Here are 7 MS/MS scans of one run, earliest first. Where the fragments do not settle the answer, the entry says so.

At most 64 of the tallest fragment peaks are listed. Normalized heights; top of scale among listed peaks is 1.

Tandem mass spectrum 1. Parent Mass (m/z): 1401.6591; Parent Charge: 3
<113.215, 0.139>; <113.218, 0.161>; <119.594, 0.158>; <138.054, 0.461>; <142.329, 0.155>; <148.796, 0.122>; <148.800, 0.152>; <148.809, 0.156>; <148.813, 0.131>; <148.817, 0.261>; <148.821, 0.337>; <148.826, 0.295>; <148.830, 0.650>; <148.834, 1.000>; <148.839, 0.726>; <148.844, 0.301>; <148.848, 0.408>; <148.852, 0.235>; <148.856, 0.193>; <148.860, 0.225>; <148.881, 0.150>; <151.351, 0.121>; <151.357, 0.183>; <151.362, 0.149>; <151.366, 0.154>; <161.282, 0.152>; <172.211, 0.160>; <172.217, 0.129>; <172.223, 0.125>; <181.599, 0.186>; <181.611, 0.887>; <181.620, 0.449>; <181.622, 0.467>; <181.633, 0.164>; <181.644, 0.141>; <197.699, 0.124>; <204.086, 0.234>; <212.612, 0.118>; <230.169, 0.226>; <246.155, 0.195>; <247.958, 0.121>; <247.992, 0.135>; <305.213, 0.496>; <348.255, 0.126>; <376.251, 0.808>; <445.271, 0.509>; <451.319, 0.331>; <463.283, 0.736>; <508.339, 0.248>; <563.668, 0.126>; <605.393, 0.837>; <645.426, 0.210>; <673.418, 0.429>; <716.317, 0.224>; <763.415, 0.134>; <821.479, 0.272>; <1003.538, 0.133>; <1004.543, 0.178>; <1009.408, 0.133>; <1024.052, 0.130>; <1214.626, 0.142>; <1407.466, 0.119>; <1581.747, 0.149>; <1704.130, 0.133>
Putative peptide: [TMTpro]-ASPITNDGEDEFVPS[Phospho]DGLDK[TMTpro]DEYTFS[Phospho]PGK[TMTpro]
Estimated probability: 60%
Alternative assignments: [TMTpro]-ASPIT[Phospho]NDGEDEFVPSDGLDK[TMTpro]DEYTFS[Phospho]PGK[TMTpro], 25%
Positional isomers that this scan does not fully resolve.
Protein's organism: Homo sapiens
Annotation (first sequence):
451.32 → y1+
508.34 → y2+
605.39 → y3+
376.25 → b1+
463.28 → b2+
673.42 → b4+
1003.54 → b7+
821.48 → y5-H3PO4+
1214.63 → y8-H3PO4+
1024.05 → y13-H3PO4++
445.27 → b2-H2O+
348.26 → a1+
645.43 → a4+
305.21 → intact tag

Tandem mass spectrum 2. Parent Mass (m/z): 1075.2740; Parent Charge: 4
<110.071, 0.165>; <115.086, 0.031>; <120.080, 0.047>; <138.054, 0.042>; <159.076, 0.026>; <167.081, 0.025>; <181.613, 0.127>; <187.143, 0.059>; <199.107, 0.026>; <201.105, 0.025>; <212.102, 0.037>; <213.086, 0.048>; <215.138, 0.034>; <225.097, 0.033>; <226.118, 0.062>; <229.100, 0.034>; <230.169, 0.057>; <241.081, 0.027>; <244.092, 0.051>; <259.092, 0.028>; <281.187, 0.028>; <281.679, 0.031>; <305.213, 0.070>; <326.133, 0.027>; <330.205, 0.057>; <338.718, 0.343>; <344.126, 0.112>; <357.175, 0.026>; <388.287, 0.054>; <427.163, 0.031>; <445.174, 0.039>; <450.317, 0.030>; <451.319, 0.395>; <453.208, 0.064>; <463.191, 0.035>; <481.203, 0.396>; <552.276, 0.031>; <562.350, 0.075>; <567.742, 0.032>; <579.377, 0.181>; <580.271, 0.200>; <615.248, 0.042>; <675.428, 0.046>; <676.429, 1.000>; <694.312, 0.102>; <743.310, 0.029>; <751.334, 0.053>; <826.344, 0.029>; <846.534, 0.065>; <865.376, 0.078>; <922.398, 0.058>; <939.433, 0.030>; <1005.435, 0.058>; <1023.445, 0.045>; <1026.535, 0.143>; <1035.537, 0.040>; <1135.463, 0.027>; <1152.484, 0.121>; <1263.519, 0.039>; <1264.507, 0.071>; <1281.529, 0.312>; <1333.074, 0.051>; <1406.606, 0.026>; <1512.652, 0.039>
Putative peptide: [Acetyl]-ATEHVNGNGTEEPMDTTSAVIHSENFQTLLDAGLPQK[TMTpro]
Estimated probability: 90%
Theoretical neutral mass: 4297.0770 Da | Mass error: -2.3 ppm | Share of listed intensity explained: 82% | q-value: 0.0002 | Protein's organism: Homo sapiens
Annotation:
451.32 → y1+
579.38 → y2+
676.43 → y3+
338.72 → y3++
846.53 → y5+
481.20 → b4+
580.27 → b5+
694.31 → b6+
751.33 → b7+
865.38 → b8+
922.40 → b9+
1023.45 → b10+
1152.48 → b11+
1281.53 → b12+
562.35 → y2-NH3+
281.68 → y2-NH3++
330.21 → y3-NH3++
326.13 → b3-H2O+
463.19 → b4-H2O+
1005.44 → b10-H2O+
1135.46 → b11-NH3+
567.74 → b11-H2O++
1263.52 → b12-H2O+
1264.51 → b12-NH3+
453.21 → a4+
552.28 → a5+
159.08 → int(GT)
187.14 → int(TL-CO)
201.11 → int(PM-CO)
215.14 → int(TL)
225.10 → int(HS)
226.12 → int(PQ)
229.10 → int(PM)
241.08 → int(EE-H2O)
244.09 → int(EN)
259.09 → int(EE)
344.13 → int(PMD)
357.18 → int(LDAG)
445.17 → int(PMDT)
110.07 → H immonium
120.08 → F immonium
305.21 → intact tag

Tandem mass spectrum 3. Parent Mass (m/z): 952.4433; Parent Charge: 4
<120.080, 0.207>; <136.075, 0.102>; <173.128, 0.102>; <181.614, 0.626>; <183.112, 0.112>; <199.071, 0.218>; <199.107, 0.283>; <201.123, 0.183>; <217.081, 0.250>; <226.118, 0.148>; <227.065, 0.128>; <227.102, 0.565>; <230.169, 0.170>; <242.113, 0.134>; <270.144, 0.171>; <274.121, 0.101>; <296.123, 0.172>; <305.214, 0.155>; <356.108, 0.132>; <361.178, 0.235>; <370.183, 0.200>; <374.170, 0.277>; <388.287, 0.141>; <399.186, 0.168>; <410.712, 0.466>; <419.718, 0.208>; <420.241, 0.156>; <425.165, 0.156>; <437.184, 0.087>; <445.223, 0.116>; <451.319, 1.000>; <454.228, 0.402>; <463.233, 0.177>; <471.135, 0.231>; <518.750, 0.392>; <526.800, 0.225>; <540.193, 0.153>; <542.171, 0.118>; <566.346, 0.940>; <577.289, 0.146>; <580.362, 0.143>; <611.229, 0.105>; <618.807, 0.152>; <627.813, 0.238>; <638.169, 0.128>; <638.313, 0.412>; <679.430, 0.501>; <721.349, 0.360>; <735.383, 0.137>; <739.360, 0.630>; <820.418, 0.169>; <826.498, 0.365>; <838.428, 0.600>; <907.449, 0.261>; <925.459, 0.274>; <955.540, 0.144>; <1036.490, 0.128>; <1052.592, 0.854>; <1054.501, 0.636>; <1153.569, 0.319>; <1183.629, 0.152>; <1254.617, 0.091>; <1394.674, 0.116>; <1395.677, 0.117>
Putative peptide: [TMTpro]-DSMTVSEVTASISS[Phospho]PSEEDASEMPEFLDK[TMTpro]
Estimated probability: 40%
Alternative assignments: [TMTpro]-DSMTVSEVTAS[Phospho]ISSPSEEDASEMPEFLDK[TMTpro], 25%; [TMTpro]-DSMTVSEVTASIS[Phospho]SPSEEDASEMPEFLDK[TMTpro], 15%; [TMTpro]-DSMTVSEVTASISSPS[Phospho]EEDASEMPEFLDK[TMTpro], 10%
Positional isomers that this scan does not fully resolve.
Protein's organism: Homo sapiens
Annotation (first sequence):
451.32 → y1+
566.35 → y2+
679.43 → y3+
826.50 → y4+
955.54 → y5+
1052.59 → y6+
526.80 → y6++
1183.63 → y7+
420.24 → b1+
638.31 → b3+
739.36 → b4+
838.43 → b5+
925.46 → b6+
1054.50 → b7+
1153.57 → b8+
1254.62 → b9+
721.35 → b4-H2O+
820.42 → b5-H2O+
907.45 → b6-H2O+
1036.49 → b7-H2O+
1394.67 → b11-H2O+
173.13 → int(TV-CO)
183.11 → int(TV-H2O)
199.07 → int(SE-H2O)
199.11 → int(PE-CO)
201.12 → int(TV)
217.08 → int(SE)
227.10 → int(PE)
374.17 → int(PEF)
120.08 → F immonium
305.21 → intact tag
1395.68 → b11-H2O+ isotope

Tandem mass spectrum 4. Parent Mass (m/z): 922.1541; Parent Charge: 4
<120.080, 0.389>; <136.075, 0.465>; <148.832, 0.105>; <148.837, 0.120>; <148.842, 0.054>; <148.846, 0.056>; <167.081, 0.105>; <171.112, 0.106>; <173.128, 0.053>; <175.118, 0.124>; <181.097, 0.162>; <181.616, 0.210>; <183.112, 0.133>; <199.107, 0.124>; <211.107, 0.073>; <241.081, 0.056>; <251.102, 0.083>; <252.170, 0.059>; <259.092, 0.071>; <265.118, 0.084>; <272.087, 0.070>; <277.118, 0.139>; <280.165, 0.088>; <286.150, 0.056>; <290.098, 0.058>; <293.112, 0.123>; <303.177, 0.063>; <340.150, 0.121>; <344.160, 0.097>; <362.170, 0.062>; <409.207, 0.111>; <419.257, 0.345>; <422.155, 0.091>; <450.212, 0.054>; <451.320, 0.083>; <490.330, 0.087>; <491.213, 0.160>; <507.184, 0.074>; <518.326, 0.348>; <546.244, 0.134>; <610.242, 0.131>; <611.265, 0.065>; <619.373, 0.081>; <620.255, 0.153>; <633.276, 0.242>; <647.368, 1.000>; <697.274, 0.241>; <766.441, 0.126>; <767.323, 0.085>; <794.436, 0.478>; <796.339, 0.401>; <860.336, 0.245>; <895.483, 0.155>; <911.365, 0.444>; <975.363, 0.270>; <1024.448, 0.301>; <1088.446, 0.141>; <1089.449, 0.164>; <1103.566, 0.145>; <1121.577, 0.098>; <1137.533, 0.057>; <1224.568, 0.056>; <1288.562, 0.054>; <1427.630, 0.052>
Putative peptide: [TMTpro]-NVEFEPTYEEFPSLES[Phospho]DSLLDYSC[Carbamidomethyl]M[Oxidation]QR
Estimated probability: 45%
Alternative assignments: [TMTpro]-NVEFEPTYEEFPS[Phospho]LESDSLLDYSC[Carbamidomethyl]M[Oxidation]QR, 35%; [TMTpro]-NVEFEPTY[Phospho]EEFPSLESDSLLDYSC[Carbamidomethyl]M[Oxidation]QR, 15%
Positional isomers that this scan does not fully resolve.
Protein's organism: Homo sapiens
Annotation (first sequence):
175.12 → y1+
303.18 → y2+
450.21 → y3+
610.24 → y4+
697.27 → y5+
860.34 → y6+
975.36 → y7+
1088.45 → y8+
1288.56 → y10+
419.26 → b1+
518.33 → b2+
647.37 → b3+
794.44 → b4+
1121.58 → b7+
286.15 → y2-NH3+
546.24 → y4-CH4SO+
633.28 → y5-CH4SO+
796.34 → y6-CH4SO+
422.16 → y6-NH3++
911.37 → y7-CH4SO+
1024.45 → y8-CH4SO+
1137.53 → y9-CH4SO+
1224.57 → y10-CH4SO+
1103.57 → b7-H2O+
490.33 → a2+
619.37 → a3+
766.44 → a4+
171.11 → int(PT-CO)
181.10 → int(PT-H2O)
199.11 → int(PT)
241.08 → int(EE-H2O)
251.10 → int(YS)
259.09 → int(EE)
265.12 → int(TY)
277.12 → int(EF)
293.11 → int(YE)
344.16 → int(PTY-H2O)
362.17 → int(PTY)
491.21 → int(EPTY)
620.26 → int(PTYEE)
767.32 → int(PTYEEF)
120.08 → F immonium
136.08 → Y immonium
1089.45 → y8+ isotope

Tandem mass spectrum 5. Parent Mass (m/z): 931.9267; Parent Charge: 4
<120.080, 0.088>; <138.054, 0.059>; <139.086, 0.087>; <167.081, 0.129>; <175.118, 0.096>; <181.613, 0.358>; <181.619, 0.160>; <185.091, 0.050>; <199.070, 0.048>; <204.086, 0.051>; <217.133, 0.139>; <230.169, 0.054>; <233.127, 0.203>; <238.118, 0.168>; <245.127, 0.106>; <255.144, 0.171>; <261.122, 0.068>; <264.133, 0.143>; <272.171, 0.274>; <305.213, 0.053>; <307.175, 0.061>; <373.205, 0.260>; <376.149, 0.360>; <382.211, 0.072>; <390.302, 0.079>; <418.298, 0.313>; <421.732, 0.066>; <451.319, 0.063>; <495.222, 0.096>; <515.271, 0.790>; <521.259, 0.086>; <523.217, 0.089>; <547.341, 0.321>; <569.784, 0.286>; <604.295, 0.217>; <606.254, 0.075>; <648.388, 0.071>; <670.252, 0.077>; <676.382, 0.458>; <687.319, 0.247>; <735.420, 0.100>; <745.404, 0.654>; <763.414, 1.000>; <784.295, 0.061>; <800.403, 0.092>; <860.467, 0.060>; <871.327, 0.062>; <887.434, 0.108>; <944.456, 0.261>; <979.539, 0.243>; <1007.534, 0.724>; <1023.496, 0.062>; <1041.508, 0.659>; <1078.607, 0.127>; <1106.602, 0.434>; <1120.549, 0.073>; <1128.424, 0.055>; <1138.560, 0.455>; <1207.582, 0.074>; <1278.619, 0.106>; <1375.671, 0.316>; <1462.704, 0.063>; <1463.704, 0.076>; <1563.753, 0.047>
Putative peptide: [TMTpro]-LEESPFVPYDFM[Oxidation]NSSTSPAS[Phospho]PPGSIGDGWPR
Estimated probability: 99%
Theoretical neutral mass: 3723.6765 Da | Mass error: +0.3 ppm | Share of listed intensity explained: 84% | Protein's organism: Homo sapiens
Annotation:
175.12 → y1+
272.17 → y2+
515.27 → y4+
687.32 → y6+
800.40 → y7+
887.43 → y8+
944.46 → y9+
1041.51 → y10+
521.26 → y10++
1138.56 → y11+
569.78 → y11++
418.30 → b1+
547.34 → b2+
676.38 → b3+
763.41 → b4+
860.47 → b5+
1007.53 → b6+
1106.60 → b7+
255.14 → y2-NH3+
1023.50 → y10-H2O+
1120.55 → y11-H2O+
1207.58 → y12-H3PO4+
604.30 → y12-H3PO4++
1278.62 → y13-H3PO4+
1375.67 → y14-H3PO4+
1462.70 → y15-H3PO4+
1563.75 → y16-H3PO4+
745.40 → b4-H2O+
390.30 → a1+
648.39 → a3+
735.42 → a4+
979.54 → a6+
1078.61 → a7+
167.08 → int(SP-H2O)
185.09 → int(SP)
217.13 → int(PF-CO)
233.13 → int(PY-CO)
245.13 → int(PF)
261.12 → int(PY)
376.15 → int(PYD)
523.22 → int(PYDF)
670.25 → int(PYDFM[Oxidation])
784.30 → int(PYDFM[Oxidation]N)
120.08 → F immonium
305.21 → intact tag
1463.70 → y15-H3PO4+ isotope

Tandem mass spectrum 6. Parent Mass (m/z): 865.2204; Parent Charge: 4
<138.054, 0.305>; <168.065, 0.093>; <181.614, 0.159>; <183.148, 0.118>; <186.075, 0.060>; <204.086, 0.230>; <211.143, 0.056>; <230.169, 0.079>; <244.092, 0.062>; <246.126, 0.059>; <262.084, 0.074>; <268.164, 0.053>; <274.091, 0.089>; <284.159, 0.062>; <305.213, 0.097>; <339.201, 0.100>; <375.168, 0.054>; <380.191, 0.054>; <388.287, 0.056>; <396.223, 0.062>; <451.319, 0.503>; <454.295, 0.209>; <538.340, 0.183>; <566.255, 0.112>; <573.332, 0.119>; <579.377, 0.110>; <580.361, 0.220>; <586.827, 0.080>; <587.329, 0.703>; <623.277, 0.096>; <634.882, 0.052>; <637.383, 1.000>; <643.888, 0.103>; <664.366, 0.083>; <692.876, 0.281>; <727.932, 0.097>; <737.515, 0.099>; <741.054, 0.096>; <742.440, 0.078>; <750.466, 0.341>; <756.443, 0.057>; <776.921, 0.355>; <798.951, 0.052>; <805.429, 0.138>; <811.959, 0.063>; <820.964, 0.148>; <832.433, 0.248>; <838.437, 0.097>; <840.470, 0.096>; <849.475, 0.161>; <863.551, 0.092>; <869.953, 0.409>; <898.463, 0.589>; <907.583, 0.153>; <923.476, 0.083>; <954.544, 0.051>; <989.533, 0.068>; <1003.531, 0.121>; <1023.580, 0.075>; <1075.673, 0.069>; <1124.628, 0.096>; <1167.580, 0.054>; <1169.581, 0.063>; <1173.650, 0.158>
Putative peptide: [TMTpro]-K[TMTpro]TS[Phospho]PAPGGPAGEGPLQSLTC[Carbamidomethyl]LIGEK[TMTpro]
Estimated probability: 90%
Alternative assignments: [TMTpro]-K[TMTpro]T[Phospho]SPAPGGPAGEGPLQSLTC[Carbamidomethyl]LIGEK[TMTpro], 10%
Positional isomers that this scan does not fully resolve.
Theoretical neutral mass: 3456.8509 Da | Mass error: +0.4 ppm | Share of listed intensity explained: 72% | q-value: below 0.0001 | Protein's organism: Homo sapiens
Annotation (first sequence):
451.32 → y1+
580.36 → y2+
637.38 → y3+
750.47 → y4+
863.55 → y5+
1023.58 → y6+
1124.63 → y7+
737.52 → b1+
1173.65 → b5+
587.33 → b5++
664.37 → b7++
692.88 → b8++
776.92 → b10++
805.43 → b11++
869.95 → b12++
898.46 → b13++
1003.53 → b15++
907.58 → b3-H3PO4+
454.30 → b3-H3PO4++
1075.67 → b5-H3PO4+
538.34 → b5-H3PO4++
643.89 → b8-H3PO4++
727.93 → b10-H3PO4++
756.44 → b11-H3PO4++
820.96 → b12-H3PO4++
849.48 → b13-H3PO4++
954.54 → b15-H3PO4++
183.15 → int(PL-CO)
211.14 → int(PL)
244.09 → int(GEG)
262.08 → int(TC[Carbamidomethyl])
268.16 → int(GPL)
339.20 → int(PLQ)
375.17 → int(LTC[Carbamidomethyl])
380.19 → int(PAPGG)
396.22 → int(GPLQ)
305.21 → intact tag

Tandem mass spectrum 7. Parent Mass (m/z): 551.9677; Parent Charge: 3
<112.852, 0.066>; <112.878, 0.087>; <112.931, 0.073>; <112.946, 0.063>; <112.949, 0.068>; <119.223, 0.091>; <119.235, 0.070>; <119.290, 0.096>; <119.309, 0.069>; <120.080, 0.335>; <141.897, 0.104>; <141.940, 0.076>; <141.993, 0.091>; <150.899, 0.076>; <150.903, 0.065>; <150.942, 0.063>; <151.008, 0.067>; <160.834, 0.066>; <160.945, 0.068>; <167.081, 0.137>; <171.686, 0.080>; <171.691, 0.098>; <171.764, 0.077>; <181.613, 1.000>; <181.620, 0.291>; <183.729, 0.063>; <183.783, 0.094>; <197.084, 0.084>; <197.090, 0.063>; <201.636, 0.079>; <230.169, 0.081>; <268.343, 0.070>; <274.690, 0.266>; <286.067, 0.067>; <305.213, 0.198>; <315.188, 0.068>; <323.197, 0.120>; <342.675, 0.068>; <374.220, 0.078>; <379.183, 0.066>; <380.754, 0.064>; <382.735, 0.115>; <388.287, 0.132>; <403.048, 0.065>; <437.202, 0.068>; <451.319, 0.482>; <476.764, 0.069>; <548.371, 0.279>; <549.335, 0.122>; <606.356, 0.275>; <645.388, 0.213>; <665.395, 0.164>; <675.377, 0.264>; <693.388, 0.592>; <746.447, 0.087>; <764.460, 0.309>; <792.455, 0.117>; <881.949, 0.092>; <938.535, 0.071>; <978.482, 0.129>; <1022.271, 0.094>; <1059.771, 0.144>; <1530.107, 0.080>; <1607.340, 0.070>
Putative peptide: [TMTpro]-GT[Phospho]HLPESPK[TMTpro]
Estimated probability: 55%
Alternative assignments: [TMTpro]-GTHLPES[Phospho]PK[TMTpro], 30%
Positional isomers that this scan does not fully resolve.
Protein's organism: Homo sapiens
Annotation (first sequence):
451.32 → y1+
548.37 → y2+
274.69 → y2++
305.21 → intact tag

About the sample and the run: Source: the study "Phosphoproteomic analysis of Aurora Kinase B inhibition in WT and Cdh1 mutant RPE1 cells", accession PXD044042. The biological source of the sample is Homo sapiens. The sample: strain: RPE1; material: cells; tmt mix: wild type and Cdh1 mutant, barasertib and untreated. Digestion protease: trypsin. The fragmentation method was HCD, and the measurements were made on Orbitrap Eclipse.